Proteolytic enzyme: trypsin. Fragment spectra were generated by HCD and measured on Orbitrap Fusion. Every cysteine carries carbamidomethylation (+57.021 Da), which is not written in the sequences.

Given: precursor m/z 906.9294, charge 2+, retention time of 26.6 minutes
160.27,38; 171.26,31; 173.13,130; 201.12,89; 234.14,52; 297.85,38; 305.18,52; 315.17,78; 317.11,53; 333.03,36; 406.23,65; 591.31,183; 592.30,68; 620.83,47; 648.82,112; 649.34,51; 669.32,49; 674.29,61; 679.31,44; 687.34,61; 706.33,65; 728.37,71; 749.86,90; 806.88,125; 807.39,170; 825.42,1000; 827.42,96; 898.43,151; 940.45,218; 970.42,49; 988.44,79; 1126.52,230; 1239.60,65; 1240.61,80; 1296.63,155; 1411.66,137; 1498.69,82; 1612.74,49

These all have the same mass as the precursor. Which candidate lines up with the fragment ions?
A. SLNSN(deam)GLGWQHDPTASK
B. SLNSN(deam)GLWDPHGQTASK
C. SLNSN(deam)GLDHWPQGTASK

B, namely SLNSN(deam)GLWDPHGQTASK.

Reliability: almost certain
Fragment annotation: a2 at 173.13 | b2 at 201.12 | y2 at 234.14 | y3 at 305.18 | b3 at 315.17 | int. NSN(deam) at 317.11 | y4 at 406.23 | y6 at 591.31 | y12 2+ at 648.82 | b7-H2O at 669.32 | b7 at 687.34 | y13 2+ at 706.33 | y7 at 728.37 | y14 2+ at 749.86 | y15 2+ at 806.88 | y8 at 825.42 | parent-NH3 2+ at 898.43 | y9 at 940.45 | b9-H2O at 970.42 | b9 at 988.44 | y10 at 1126.52 | y11 at 1239.60 | y11 13C at 1240.61 | y12 at 1296.63 | y13 at 1411.66 | y14 at 1498.69 | y15 at 1612.74